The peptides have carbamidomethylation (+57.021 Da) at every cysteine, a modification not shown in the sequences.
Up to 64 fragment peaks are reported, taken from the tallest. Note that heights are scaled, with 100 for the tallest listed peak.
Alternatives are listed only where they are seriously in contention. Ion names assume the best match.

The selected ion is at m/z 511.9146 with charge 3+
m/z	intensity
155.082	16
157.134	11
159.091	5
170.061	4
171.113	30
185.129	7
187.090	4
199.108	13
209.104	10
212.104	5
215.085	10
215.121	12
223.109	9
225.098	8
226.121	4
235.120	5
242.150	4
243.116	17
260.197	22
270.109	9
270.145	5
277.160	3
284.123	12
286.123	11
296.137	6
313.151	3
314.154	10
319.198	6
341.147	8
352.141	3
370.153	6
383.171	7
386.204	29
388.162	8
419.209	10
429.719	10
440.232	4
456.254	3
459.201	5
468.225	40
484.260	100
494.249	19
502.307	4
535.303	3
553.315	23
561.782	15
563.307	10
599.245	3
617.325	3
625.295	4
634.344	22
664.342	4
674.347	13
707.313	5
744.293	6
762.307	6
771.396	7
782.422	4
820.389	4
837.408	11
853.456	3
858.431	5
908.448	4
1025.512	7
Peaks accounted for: 319.198 [y3+], 456.254 [y4+], 553.315 [y5+], 277.160 [y5++], 782.422 [y7+], 853.456 [y8+], 1025.512 [y10+], 561.782 [y11++], 226.121 [b3+], 535.303 [y5-H2O+], 664.342 [y6-NH3+]
Ranking:
#1 AGPGEPGDATQPHTAK [highly likely, 90%]
Calculated mass: 1532.7219 Da | Intensity explained: 11% | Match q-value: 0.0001 | Species: Bombyx mori | Precursor neutral mass: 1532.722 Da | Order not fixed by the main ion series: A1-P3, G4-E5, G7-D8, T10-Q11, T14-K16

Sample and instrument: Derived from Bombyx mori. Recorded for this sample: material: whole animal; time: egg, freshly laid (white); stage: egg. Enzymatic digestion was performed using trypsin. The instrument in this experiment was Orbitrap Exploris 480; ions were fragmented by HCD.